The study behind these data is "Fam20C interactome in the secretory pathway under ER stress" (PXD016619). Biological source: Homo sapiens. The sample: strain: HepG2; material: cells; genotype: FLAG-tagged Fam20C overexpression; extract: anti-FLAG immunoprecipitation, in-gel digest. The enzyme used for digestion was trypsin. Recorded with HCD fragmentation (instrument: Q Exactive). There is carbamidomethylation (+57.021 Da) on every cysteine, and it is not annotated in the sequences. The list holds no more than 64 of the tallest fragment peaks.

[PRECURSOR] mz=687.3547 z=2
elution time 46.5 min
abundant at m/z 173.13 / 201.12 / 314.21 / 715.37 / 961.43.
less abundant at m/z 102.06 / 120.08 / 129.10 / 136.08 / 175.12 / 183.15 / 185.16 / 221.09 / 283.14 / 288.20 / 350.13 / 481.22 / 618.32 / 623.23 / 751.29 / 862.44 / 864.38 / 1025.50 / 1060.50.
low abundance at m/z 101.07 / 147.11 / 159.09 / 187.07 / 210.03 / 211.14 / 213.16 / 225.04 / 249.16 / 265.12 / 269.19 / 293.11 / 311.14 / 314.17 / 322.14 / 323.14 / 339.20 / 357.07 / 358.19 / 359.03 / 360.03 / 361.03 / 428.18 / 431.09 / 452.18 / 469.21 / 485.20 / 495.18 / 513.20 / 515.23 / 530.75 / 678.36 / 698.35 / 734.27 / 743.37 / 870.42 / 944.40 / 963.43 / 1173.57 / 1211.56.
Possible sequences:
* SILVPLQQCCR, 99%
Modified residues: only the fixed ones
Theoretical neutral mass: 1372.6955 Da
Matched intensity: 55%
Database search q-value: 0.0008
Source protein: Extracellular serine/threonine protein kinase FAM20C (FAM20C, Q8IXL6)
Residues whose order the peaks leave open: S1-I2
Fragment annotation: immonium Q = 101.07, a(2) = 173.13, y(1) = 175.12, PL-28 internal = 183.15, LV-28 internal = 185.16, b(2) = 201.12, PL internal = 211.14, LV internal = 213.16, b(3) = 314.21, PLQ internal = 339.20, y(7)^2+ = 481.22, y(3) = 495.18, y(8)^2+ = 530.75, y(4) = 623.23, y(5)-17 = 734.27, y(5) = 751.29, y(6) = 864.38, y(7)-17 = 944.40, y(7) = 961.43, y(8) = 1060.50, y(9) = 1173.57